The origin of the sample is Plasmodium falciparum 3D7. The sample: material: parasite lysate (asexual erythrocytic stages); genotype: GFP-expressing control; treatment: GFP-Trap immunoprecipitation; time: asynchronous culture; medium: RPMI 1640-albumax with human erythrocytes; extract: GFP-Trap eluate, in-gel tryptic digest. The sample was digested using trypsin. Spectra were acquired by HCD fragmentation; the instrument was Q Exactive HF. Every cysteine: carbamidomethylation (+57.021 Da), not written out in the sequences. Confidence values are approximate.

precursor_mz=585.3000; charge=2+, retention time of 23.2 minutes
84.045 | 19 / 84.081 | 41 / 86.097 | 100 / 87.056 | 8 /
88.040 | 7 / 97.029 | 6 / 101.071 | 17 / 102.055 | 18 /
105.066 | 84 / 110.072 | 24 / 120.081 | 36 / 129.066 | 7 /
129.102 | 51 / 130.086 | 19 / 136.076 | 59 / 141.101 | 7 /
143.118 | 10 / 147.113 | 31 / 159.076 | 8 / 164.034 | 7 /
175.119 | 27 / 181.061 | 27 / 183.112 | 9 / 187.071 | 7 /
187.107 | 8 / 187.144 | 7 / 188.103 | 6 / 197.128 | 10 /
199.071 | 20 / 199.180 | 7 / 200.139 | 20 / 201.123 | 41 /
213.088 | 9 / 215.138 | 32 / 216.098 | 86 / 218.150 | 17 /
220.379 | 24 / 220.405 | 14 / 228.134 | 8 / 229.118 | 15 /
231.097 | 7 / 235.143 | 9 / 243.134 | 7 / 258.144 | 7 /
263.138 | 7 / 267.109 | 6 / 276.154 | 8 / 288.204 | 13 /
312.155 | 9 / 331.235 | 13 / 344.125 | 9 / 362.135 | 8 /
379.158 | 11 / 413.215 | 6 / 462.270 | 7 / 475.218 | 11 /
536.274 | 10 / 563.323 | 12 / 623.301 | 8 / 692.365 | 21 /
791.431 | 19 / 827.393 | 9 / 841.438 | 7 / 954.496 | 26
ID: SQYVETMLAK - very strong, 99%
Monoisotopic mass: 1168.5798 Da
Mass error: +4.8 ppm
Intensity explained: 60%
Cleavages seen: 8 of 9
Protein match: 26S proteasome regulatory subunit RPN2, putative (PF3D7_1466300, Q8IKH3)
Location: 105-114
Organism: Plasmodium falciparum
Precursor neutral mass: 1168.585 Da
Order taken from the database: S1-Q2
Identified fragments: 86.097 [immonium L/I] | 216.098 [b2] | 136.076 [immonium Y] | 129.102 [y1-H2O] | 201.123 [y2-NH3] | 84.081 [immonium K-NH3] | 147.113 [y1] | 954.496 [y8] | 692.365 [y6] | 200.139 [y2-H2O] | 199.071 [b2-NH3] | 130.086 [y1-NH3] | 791.431 [y7] | 84.045 [immonium E-H2O] | 102.055 [immonium E] | 218.150 [y2] | 101.071 [immonium Q] | 229.118 [int(VE)] | 331.235 [y3] | 563.323 [y5] | 475.218 [int(ETML)] | 379.158 [b3] | 235.143 [int(YV-CO)] | 213.088 [int(ET-H2O)] | 362.135 [b3-NH3] | 263.138 [int(YV)] | 462.270 [y4] | 231.097 [int(ET)] | 188.103 [a2]